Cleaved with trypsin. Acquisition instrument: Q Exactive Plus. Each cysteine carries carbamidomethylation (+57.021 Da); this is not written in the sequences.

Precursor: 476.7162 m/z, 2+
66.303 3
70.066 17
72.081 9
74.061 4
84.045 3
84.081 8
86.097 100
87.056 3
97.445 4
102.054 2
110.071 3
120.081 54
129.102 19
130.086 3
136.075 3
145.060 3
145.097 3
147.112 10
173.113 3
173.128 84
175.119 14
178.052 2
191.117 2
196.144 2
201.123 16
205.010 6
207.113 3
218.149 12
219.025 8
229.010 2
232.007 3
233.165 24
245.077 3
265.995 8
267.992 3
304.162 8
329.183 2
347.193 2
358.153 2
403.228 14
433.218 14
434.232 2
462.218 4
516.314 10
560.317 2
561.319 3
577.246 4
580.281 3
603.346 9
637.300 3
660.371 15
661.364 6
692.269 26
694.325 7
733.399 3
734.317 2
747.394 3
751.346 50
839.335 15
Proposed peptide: LFDDDEAK
Posterior probability: 99%
Lower-ranked matches: none in contention
Elemental formula: C41H61N9O17 | Monoisotopic mass: 951.4185 Da | Mass error: -0.7 ppm | Share of listed intensity explained: 47% | Cleavages seen: 7 of 7 | Taxon: Plasmodium berghei | Observed mass: 951.418 Da | Order not shown by the fragments: none
Assignments:
- 86.097: imm(L/I)
- 120.081: imm(F)
- 692.269: y6
- 233.165: a2
- 129.102: y1-H2O
- 201.123: y2-NH3
- 839.335: y7
- 218.149: y2
- 147.112: y1
- 84.081: imm(K-NH3)
- 462.218: y4
- 577.246: y5
- 84.045: imm(E-H2O)
- 130.086: y1-NH3
- 245.077: internal DE
- 347.193: y3
- 102.054: imm(E)
- 329.183: y3-H2O